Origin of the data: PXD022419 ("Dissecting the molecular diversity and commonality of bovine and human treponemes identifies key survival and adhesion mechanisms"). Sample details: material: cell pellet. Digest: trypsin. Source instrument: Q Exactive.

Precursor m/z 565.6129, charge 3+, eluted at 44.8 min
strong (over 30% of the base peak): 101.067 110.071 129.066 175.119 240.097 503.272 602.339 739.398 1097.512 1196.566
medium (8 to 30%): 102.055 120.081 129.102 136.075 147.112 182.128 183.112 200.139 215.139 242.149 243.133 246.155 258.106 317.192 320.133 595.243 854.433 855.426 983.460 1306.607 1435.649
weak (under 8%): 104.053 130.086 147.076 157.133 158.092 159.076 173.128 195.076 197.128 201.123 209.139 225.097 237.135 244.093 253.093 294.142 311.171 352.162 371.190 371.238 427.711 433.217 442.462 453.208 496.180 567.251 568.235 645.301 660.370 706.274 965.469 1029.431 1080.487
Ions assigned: 175.119: y1, 246.155: y2, 317.192: y3, 503.272: y4, 602.339: y5, 739.398: y6, 854.433: y7, 427.711: y7++, 983.460: y8, 1097.512: y9, 1196.566: y10, 129.066: b2, 242.149: b3, 371.190: b4, 158.092: y1-NH3, 1080.487: y9-NH3, 209.139: internal HV-CO, 215.139: internal LE-CO, 225.097: internal DH-CO, 237.135: internal HV, 240.097: internal EQ-H2O, 243.133: internal LE, 244.093: internal NE, 253.093: internal DH, 258.106: internal EQ, 352.162: internal DHV, 496.180: internal NEDH, 102.055: immonium E, 110.071: immonium H
Possible peptides:
1. GALEQVNEDHVWAAR (99%)
Elemental formula: C73H111N23O24
Precursor error: -0.2 ppm
Intensity explained: 69%
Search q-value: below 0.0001
Source protein: Molybdenum transport system permease (HMPREF9195_00633, A0AA87THF2)
Residues: 108-122
Measured neutral mass: 1693.817 Da